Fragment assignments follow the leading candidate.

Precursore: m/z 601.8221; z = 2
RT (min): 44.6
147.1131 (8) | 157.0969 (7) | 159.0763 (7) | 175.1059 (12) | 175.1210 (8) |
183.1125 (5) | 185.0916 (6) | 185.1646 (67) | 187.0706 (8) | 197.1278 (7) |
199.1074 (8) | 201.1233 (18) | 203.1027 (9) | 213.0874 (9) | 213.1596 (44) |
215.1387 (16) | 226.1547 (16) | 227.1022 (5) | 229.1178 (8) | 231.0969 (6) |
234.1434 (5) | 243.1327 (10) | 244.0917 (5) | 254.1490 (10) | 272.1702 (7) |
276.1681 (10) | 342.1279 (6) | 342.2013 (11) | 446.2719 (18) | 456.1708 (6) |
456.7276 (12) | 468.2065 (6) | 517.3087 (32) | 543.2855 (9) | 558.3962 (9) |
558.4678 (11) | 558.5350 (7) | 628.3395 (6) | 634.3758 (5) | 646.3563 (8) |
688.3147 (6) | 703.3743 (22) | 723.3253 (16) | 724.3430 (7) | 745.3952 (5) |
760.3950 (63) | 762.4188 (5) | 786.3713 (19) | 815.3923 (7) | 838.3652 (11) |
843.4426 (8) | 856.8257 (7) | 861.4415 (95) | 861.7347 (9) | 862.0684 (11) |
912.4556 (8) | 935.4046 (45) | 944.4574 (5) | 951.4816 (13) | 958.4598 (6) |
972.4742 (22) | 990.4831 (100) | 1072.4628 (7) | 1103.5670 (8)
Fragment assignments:
- int. TG, 159.0763
- y1, 175.1210
- a2, 185.1646
- int. GE, 187.0706
- int. IT-18, 197.1278
- int. ET-28, 203.1027
- int. ET-18, 213.0874
- b2, 213.1596
- int. IT, 215.1387
- int. ET, 231.0969
- int. LE, 243.1327
- int. GGE, 244.0917
- y2, 276.1681
- b3, 342.2013
- y4, 446.2719
- y5, 517.3087
- y11-18(2+), 543.2855
- y6-18, 628.3395
- y6, 646.3563
- y7, 703.3743
- y8, 760.3950
- y9, 861.4415
- y10-18, 972.4742
- y10, 990.4831
- y11, 1103.5670
Leading candidate: VLETGGEAGITR
Reliability: near certain, 99%
Mods: none | Elemental formula: C50H87N15O19 | Calculated monoisotopic mass: 1201.6303 Da | Precursor mass error: -0.5 ppm | Cleavages seen: 10 of 11 | Precursor neutral mass: 1201.630 Da

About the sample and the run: Derived from Homo sapiens. Conditions of this sample: strain: NB4; material: cells; medium: RPMI-1640; method: label-free nanoLC-MS/MS, Q Exactive, Top10 HCD. Precursor fragmentation: HCD.